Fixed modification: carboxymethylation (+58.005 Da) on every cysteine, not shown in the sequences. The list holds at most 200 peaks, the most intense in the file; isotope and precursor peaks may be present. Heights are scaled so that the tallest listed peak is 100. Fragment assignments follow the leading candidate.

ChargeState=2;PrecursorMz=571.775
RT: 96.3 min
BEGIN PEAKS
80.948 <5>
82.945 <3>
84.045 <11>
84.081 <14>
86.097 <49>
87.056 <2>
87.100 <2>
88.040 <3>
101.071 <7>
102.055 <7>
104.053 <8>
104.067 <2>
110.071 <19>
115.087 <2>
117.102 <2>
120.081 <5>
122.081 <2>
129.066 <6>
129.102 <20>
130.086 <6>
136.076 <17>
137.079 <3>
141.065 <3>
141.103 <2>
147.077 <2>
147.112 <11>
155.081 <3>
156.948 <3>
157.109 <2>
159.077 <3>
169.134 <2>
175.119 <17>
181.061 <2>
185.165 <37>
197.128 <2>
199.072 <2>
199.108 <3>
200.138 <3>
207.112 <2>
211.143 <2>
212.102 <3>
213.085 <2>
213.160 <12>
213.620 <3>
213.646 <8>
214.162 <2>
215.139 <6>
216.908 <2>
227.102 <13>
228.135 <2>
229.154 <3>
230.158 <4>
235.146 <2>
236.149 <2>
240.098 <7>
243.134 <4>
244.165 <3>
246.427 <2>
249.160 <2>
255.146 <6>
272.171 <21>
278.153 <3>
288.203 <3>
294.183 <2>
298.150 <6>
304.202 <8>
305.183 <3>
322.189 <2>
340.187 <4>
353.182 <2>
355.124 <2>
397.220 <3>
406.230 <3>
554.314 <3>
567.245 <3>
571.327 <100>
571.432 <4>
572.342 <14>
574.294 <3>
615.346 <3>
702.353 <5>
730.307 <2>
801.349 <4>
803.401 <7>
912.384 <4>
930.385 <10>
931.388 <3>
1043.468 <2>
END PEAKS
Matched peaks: 147.112 -> y1, 305.183 -> y3, 406.230 -> y4, 567.245 -> y5, 730.307 -> y6, 801.349 -> y7, 930.385 -> y8, 1043.468 -> y9, 213.160 -> b2, 129.102 -> y1-H2O, 130.086 -> y1-NH3, 200.138 -> y2-H2O, 912.384 -> y8-H2O, 185.165 -> a2, 84.045 -> immonium E-H2O, 84.081 -> immonium K-NH3, 86.097 -> immonium L/I, 102.055 -> immonium E, 136.076 -> immonium Y, 87.100 -> immonium L/I iso1, 137.079 -> immonium Y iso1, 214.162 -> b2 iso1, 931.388 -> y8 iso1
Likeliest peptide: VIEAYCTSAK - secure
Mods: only the fixed ones | Elemental formula: C49H79N11O18S

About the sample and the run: Species in the dataset: Callithrix jacchus and Mus musculus. Sample conditions: health: normal; time: adult; extract: postsynaptic density fraction. Digestion enzyme: trypsin. Acquired on Q Exactive HF-X with HCD.